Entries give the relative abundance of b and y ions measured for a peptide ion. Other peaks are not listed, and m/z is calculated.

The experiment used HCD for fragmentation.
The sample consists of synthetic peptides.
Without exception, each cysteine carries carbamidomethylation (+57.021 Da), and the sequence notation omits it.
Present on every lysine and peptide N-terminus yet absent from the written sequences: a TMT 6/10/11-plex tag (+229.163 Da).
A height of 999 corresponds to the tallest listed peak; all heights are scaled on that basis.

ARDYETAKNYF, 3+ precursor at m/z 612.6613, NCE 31
166.086 164 y1
229.158 76 b2++
286.671 999 b3++
329.150 190 y2
368.203 89 b4++
432.724 556 b5++
483.248 228 b6++
486.771 38 y6++
518.767 126 b7++
572.335 139 b3
697.396 417 b8++
735.399 51 b4
754.417 632 b9++
768.388 63 y10++
800.450 341 y4
835.949 101 b10++
864.441 89 b5
871.488 303 y5
965.489 76 b6
972.535 329 y6
1036.526 89 b7
1101.578 38 y7
1264.641 240 y8
1379.668 38 y9

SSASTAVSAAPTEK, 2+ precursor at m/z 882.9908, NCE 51
317.202 789 b1
376.276 330 y1
404.234 959 b2
475.271 779 b3
505.318 160 y2
516.300 30 y8++
562.303 999 b4
606.366 90 y3
663.351 929 b5
703.419 230 y4
734.388 739 b6
774.456 50 y5
833.457 220 b7
920.489 150 b8
991.526 20 b9

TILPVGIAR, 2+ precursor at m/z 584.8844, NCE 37
175.119 649 y1
246.156 70 y2
306.695 20 y6++
331.218 450 b1
359.240 20 y3
416.262 40 y4
444.302 529 b2
515.330 30 y5
557.386 999 b3
612.383 609 y6
654.439 50 b4
725.467 340 y7
753.507 180 b5
810.529 709 b6
838.551 400 y8
923.613 160 b7
994.650 150 b8

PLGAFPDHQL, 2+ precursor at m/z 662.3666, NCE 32
132.102 10 y1
260.160 130 y2
397.219 210 y3
440.307 80 b2
497.328 60 b3
512.246 20 y4
532.790 659 b8++
568.366 330 b4
596.819 999 b9++
609.299 190 y5
715.434 659 b5
756.367 30 y6
812.487 10 b6
884.426 20 y8
927.514 689 b7
1064.573 190 b8

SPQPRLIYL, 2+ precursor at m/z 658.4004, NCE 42
132.102 30 y1
295.165 200 y2
317.202 649 b1
398.237 440 b5++
414.255 20 b2
454.779 120 b6++
511.321 90 b7++
521.333 20 y4
542.314 999 b3
592.853 60 b8++
639.366 30 b4
677.434 30 y5
774.487 170 y6
902.546 20 y7
908.552 10 b6
999.599 300 y8

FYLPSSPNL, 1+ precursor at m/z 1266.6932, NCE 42
246.145 40 y2
343.198 70 y3
377.239 999 b1
540.302 480 b2
653.386 90 b3

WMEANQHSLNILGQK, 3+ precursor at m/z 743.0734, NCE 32
376.276 290 y1
416.250 60 b1
504.334 170 y2
547.290 60 b2
561.356 999 y3
563.769 340 b7++
607.285 619 b8++
619.875 80 y9++
663.827 160 b9++
674.440 949 y4
676.333 160 b3
720.848 829 b10++
747.370 140 b4
776.444 20 y12++
777.390 440 b11++
787.524 260 y5
833.932 100 b12++
861.413 190 b5
901.567 370 y6
906.485 10 y14++
926.472 20 b14++
989.471 470 b6
1014.651 210 y7
1101.683 250 y8
1126.530 50 b7
1213.562 10 b8
1238.742 30 y9

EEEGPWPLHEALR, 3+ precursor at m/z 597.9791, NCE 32
175.119 70 y1
288.203 10 y2
313.174 310 y5++
359.240 70 y3
369.716 50 y6++
418.243 410 y7++
488.283 210 y4
511.283 10 y8++
559.809 10 y9++
588.320 30 y10++
617.298 140 b3
625.342 470 y5
652.827 20 b9++
674.319 999 b4
717.362 40 y12++
738.426 240 y6
752.867 30 b11++
771.372 70 b5
835.478 899 y7
957.452 400 b6
1021.558 80 y8
1167.588 60 b8

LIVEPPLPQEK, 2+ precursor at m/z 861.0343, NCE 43
343.254 999 b1
376.276 240 y1
456.338 779 b2
505.318 160 y2
519.313 40 y7++
555.407 340 b3
633.377 50 y3
684.449 280 b4
730.430 619 y4
781.502 50 b5
843.514 50 y5
940.567 70 y6
991.639 10 b7
1037.619 170 y7

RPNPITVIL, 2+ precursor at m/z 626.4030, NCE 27
245.186 119 y2
386.271 24 b1
404.256 71 b5++
454.779 143 b6++
504.314 619 b7++
560.856 999 b8++
807.504 24 b5
908.552 24 b6
1007.620 95 b7

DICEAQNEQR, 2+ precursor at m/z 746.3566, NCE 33
175.119 60 y1
303.178 130 y2
345.197 110 b1
458.281 40 b2
618.312 20 b3
745.359 40 y6
747.354 999 b4
818.392 30 b5
946.450 20 b6
1034.432 20 y8
1147.516 20 y9
1189.536 20 b8

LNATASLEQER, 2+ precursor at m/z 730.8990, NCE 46
175.119 999 y1
304.162 140 y2
343.254 470 b1
432.220 310 y3
457.297 549 b2
528.334 360 b3
561.263 70 y4
629.382 390 b4
674.347 50 y5
700.419 340 b5
761.379 60 y6
787.451 300 b6
832.416 70 y7
900.535 30 b7
933.464 40 y8
1004.501 40 y9
1029.578 30 b8
1118.544 60 y10
1286.679 20 b10

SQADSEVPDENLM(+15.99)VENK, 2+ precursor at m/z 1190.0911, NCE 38
317.202 210 b1
376.276 230 y1
445.261 260 b2
490.319 300 y2
516.298 150 b3
619.361 250 y3
631.325 749 b4
717.361 10 y10++
718.357 200 b5
847.399 999 b6
865.465 10 y5
946.468 519 b7
1043.521 20 b8
1158.548 170 b9
1287.590 40 b10
1401.633 60 b11
1433.714 10 y10
1514.717 20 b12

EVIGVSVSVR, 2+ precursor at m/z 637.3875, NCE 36
175.119 979 y1
274.187 110 y2
359.213 999 b1
361.219 80 y3
458.281 789 b2
460.288 60 y4
547.320 160 y5
571.365 569 b3
646.388 120 y6
703.410 739 y7
727.455 849 b5
814.487 869 b6
816.494 839 y8
913.556 210 b7
915.562 959 y9
1000.588 390 b8